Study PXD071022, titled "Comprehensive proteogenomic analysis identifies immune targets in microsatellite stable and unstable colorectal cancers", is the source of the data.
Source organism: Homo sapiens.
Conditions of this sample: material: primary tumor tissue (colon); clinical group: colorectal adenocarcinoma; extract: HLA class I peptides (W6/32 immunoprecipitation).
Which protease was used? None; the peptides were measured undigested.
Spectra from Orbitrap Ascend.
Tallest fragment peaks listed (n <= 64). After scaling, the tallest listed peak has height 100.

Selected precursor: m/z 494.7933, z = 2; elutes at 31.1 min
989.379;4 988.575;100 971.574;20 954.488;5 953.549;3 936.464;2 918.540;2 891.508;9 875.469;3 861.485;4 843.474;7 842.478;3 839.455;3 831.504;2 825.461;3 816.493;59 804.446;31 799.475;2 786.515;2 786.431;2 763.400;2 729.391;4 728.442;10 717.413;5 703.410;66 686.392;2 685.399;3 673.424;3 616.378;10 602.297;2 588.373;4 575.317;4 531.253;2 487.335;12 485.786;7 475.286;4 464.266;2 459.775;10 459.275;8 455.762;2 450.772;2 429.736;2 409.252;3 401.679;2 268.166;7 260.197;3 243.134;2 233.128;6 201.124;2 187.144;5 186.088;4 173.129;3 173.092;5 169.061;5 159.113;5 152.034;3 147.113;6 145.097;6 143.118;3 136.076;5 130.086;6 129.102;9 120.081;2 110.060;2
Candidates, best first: {"ATLSEARLK": 0.99}
Elemental formula: C42H77N13O14 | Calculated monoisotopic mass: 987.5713 Da | Mass error: +0.8 ppm | Share of listed intensity explained: 61% | Bonds covered: 7 of 8 | Organism: Homo sapiens
Fragment annotation:
989.379;4 [unknown] 988.575;100 [prec] 971.574;20 [unknown] 954.488;5 [unknown] 953.549;3 [unknown] 936.464;2 [unknown] 918.540;2 [unknown] 891.508;9 [unknown] 875.469;3 [unknown] 861.485;4 [unknown] 843.474;7 [unknown] 842.478;3 [b8] 839.455;3 [unknown] 831.504;2 [unknown] 825.461;3 [unknown] 816.493;59 [y7] 804.446;31 [unknown] 799.475;2 [y7-NH3] 786.515;2 [unknown] 786.431;2 [unknown] 763.400;2 [unknown] 729.391;4 [b7] 728.442;10 [unknown] 717.413;5 [unknown] 703.410;66 [y6] 686.392;2 [unknown] 685.399;3 [y6-H2O] 673.424;3 [unknown] 616.378;10 [y5] 602.297;2 [unknown] 588.373;4 [unknown] 575.317;4 [unknown] 531.253;2 [unknown] 487.335;12 [y4] 485.786;7 [prec-H2O++] 475.286;4 [unknown] 464.266;2 [unknown] 459.775;10 [unknown] 459.275;8 [y8++] 455.762;2 [unknown] 450.772;2 [unknown] 429.736;2 [unknown] 409.252;3 [unknown] 401.679;2 [unknown] 268.166;7 [b3-H2O] 260.197;3 [y2] 243.134;2 [unknown] 233.128;6 [unknown] 201.124;2 [int LS] 187.144;5 [unknown] 186.088;4 [unknown] 173.129;3 [int LS-CO] 173.092;5 [b2] 169.061;5 [unknown] 159.113;5 [unknown] 152.034;3 [unknown] 147.113;6 [y1] 145.097;6 [a2] 143.118;3 [unknown] 136.076;5 [unknown] 130.086;6 [y1-NH3] 129.102;9 [y1-H2O] 120.081;2 [unknown] 110.060;2 [unknown]